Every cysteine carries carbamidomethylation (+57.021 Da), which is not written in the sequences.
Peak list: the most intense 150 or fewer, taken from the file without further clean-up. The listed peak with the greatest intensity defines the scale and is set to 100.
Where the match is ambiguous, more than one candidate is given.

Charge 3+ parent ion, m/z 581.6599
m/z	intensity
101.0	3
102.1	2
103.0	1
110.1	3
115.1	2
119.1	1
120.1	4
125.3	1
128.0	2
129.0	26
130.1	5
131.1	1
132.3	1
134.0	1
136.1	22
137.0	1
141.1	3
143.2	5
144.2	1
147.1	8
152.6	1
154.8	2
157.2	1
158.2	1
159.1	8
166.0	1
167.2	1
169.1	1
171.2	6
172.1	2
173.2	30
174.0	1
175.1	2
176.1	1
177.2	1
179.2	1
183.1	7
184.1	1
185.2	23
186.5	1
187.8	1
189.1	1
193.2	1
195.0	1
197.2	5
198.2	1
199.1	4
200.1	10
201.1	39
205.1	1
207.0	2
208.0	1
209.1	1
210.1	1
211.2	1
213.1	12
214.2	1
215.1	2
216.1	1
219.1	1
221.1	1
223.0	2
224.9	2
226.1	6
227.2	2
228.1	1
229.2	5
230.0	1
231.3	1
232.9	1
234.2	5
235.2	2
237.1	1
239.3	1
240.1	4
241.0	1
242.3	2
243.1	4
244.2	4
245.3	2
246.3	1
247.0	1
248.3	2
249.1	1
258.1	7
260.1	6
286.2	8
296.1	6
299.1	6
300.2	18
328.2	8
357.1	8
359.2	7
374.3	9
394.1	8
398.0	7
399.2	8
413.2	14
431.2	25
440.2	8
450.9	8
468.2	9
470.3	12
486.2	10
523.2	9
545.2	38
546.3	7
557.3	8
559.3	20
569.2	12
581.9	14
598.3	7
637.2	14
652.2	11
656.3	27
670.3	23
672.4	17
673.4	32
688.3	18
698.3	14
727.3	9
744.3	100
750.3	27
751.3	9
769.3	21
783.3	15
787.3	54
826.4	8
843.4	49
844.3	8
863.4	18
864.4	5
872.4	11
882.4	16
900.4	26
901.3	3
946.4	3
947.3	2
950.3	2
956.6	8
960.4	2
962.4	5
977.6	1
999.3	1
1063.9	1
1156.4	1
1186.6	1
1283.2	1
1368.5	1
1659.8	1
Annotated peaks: 147.1 (y1 +K); 260.1 (y2 +I); 374.3 (y3 +N); 431.2 (y4 +G); 545.2 (y5 +N); 673.4 (y6 +Q); 744.3 (y7 +A); 843.4 (y8 +V); 956.6 (y9 +L); 229.2 (b2 +DL); 486.2 (b4 +KE); 688.3 (b6 +TT); 787.3 (b7 +V); 394.1 (b7^2+); 900.4 (b8 +L); 450.9 (b8^2+); 129.0 (y1-H2O); 413.2 (y4-H2O); 656.3 (y6-NH3); 727.3 (y7-NH3); 826.4 (y8-NH3); 468.2 (b4-H2O); 569.2 (b5-H2O); 670.3 (b6-H2O); 769.3 (b7-H2O); 882.4 (b8-H2O); 201.1 (a2); 559.3 (a5); 546.3 (y5 isotope); 844.3 (y8 isotope); 901.3 (b8 isotope)
Call: DLKETTVLVAQNGNIK (50%); or DIKETTVLVAQNGNIK (50%)
Precursor neutral mass: 1741.958 Da

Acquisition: Proteolysis: trypsin. Acquisition instrument: Orbitrap Fusion Lumos. Fragment masses are of low resolution, good to about 0.5 m/z.